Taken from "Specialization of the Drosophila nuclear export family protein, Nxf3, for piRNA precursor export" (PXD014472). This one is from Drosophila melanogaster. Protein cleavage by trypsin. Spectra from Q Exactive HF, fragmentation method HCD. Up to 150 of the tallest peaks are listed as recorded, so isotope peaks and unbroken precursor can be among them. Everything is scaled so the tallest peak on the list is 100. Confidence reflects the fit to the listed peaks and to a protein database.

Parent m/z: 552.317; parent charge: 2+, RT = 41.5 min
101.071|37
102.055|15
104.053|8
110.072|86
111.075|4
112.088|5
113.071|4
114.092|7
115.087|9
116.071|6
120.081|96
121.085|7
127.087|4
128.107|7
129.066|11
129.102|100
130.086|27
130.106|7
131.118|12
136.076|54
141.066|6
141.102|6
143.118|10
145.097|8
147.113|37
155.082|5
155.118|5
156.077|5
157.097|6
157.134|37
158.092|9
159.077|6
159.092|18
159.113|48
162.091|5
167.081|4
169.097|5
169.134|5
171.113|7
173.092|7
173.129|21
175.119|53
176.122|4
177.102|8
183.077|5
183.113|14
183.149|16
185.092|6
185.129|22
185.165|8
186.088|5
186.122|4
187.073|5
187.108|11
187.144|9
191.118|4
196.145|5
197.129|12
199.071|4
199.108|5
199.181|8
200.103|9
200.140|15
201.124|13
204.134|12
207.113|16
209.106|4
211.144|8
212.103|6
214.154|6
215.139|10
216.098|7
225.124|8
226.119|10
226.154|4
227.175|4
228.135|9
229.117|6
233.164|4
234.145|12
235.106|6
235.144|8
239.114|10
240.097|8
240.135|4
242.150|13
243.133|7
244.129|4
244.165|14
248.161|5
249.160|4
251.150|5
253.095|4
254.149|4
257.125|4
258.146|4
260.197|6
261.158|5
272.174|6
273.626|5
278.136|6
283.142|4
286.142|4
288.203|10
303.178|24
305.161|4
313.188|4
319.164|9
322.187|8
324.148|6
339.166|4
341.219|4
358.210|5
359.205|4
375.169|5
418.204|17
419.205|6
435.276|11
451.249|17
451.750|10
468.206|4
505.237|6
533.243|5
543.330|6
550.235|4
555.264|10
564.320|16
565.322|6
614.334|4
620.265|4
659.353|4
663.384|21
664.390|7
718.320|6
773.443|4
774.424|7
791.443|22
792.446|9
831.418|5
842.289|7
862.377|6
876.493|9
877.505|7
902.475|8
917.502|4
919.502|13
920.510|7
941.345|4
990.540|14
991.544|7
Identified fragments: 101.07 [imm(Q)] | 102.06 [imm(E)] | 112.09 [imm(R-NH3)] | 120.08 [imm(F)] | 121.09 [imm(F) iso1] | 157.13 [a(2)] | 158.09 [y(1)-NH3] | 175.12 [y(1)] | 176.12 [y(1) iso1] | 185.13 [b(2)] | 305.16 [y(2)-NH3] | 313.19 [b(3)] | 322.19 [y(2)] | 435.28 [y(3)] | 451.25 [y(7)-H2O++] | 451.75 [y(7)-H2O++ iso1] | 564.32 [y(4)] | 565.32 [y(4) iso1] | 663.38 [y(5)] | 664.39 [y(5) iso1] | 774.42 [y(6)-NH3] | 791.44 [y(6)] | 792.45 [y(6) iso1] | 902.48 [y(7)-NH3] | 919.50 [y(7)] | 920.51 [y(7) iso1] | 990.54 [y(8)] | 991.54 [y(8) iso1]
Proposed peptide: IAQQVELFR
Match probability: 99%
Modifications: none
Elemental formula: C50H82N14O14
Calculated mass: 1102.6135 Da
Explained intensity: 29%
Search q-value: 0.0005
Measured neutral mass: 1102.619 Da
Residues the ladder does not order: none